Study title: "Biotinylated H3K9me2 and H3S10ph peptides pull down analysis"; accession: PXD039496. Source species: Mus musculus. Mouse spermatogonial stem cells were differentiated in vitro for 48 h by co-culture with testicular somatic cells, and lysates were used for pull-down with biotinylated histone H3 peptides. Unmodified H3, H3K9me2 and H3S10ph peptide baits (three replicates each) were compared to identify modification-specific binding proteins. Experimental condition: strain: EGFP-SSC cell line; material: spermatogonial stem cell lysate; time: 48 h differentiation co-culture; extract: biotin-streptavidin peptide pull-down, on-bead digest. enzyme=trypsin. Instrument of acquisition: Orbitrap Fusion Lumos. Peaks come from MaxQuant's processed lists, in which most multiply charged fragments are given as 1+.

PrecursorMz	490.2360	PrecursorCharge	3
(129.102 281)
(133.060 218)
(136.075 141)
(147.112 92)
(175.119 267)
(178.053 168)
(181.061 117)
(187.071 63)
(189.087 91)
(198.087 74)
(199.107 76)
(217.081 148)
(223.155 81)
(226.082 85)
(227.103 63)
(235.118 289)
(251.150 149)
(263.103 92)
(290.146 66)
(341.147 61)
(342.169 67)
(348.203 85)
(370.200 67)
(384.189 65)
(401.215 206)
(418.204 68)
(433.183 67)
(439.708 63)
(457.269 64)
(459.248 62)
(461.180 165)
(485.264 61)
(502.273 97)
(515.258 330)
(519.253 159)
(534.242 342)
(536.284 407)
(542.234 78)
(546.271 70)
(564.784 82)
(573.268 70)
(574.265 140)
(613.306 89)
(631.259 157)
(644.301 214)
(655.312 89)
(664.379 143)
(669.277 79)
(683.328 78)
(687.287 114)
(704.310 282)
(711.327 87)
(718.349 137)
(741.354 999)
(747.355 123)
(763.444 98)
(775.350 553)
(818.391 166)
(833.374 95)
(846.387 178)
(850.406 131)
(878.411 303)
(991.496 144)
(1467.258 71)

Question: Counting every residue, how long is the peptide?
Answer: Number of residues: 12.

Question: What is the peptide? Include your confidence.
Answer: {"QDPHLHPENPER": "99%"}

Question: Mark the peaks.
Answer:
  741.354 y_6
  515.258 y_4
  878.411 y_7
  175.119 y_1
  644.301 y_5
  401.215 y_3
  461.180 b_4-NH3
  991.496 y_8
  574.265 b_5-NH3
  613.306 y_10²⁺
  711.327 b_6-NH3
  348.203 internal PHL
  226.082 b_2-H2O
  564.784 y_9²⁺
  384.189 y_3-NH3
  439.708 y_7²⁺
  485.264 internal PHLH
  341.147 b_3

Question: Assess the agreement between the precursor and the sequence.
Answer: We calculate m/z 490.2358, so the error is +0.5 ppm.

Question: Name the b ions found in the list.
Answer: b3.